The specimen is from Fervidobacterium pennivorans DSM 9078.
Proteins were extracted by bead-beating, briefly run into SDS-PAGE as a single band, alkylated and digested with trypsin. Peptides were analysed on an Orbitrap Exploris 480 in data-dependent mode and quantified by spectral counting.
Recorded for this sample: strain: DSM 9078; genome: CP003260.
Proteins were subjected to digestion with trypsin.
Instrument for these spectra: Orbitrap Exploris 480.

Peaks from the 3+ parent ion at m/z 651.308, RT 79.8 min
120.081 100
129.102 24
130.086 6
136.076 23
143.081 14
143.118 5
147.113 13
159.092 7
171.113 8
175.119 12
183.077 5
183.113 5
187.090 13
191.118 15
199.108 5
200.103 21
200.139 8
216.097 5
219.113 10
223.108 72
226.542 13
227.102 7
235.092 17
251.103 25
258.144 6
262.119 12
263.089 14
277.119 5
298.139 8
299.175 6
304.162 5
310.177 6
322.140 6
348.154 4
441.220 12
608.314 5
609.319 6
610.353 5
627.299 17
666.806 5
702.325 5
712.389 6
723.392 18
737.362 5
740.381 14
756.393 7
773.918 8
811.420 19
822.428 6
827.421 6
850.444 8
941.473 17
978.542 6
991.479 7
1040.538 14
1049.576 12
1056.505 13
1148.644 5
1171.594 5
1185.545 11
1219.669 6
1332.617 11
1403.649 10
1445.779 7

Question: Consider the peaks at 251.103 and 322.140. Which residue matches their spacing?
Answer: The gap comes to 71.037. The residue that fits is alanine (A), residue mass 71.037.

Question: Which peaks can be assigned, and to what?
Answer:
- y1+ +R, 175.119
- y2+ +E, 304.162
- y3+ +H, 441.220
- y4+ +W, 627.299
- y5+ +L, 740.381
- y6+ +A, 811.420
- y8+ +NM, 1056.505
- y9+ +E, 1185.545
- y10+ +F, 1332.617
- y10++, 666.806
- y11+ +A, 1403.649
- y11++, 702.325
- b2+ +SY, 251.103
- b3+ +A, 322.140
- a2+, 223.108
- internal VA-CO, 143.118
- internal VA, 171.113
- internal AF-CO, 191.118
- internal AQ, 200.103
- internal AF, 219.113
- internal FE, 277.119
- internal AFE, 348.154
- imm(F), 120.081
- imm(Y), 136.076
- imm(W), 159.092

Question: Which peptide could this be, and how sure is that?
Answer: SYAQVAFENMALWHER (prob. 99%)
Probable co-eluting peptide: AAFNTPEAVAKLEWFQK/3 at m/z 650.67, with b2+ 143.081, y1+ 147.113, y4+ 608.314, y5+ 737.362, y6+ 850.444, y7+ 978.542, y8+ 1049.576, y9+ 1148.644, y12+ 1445.779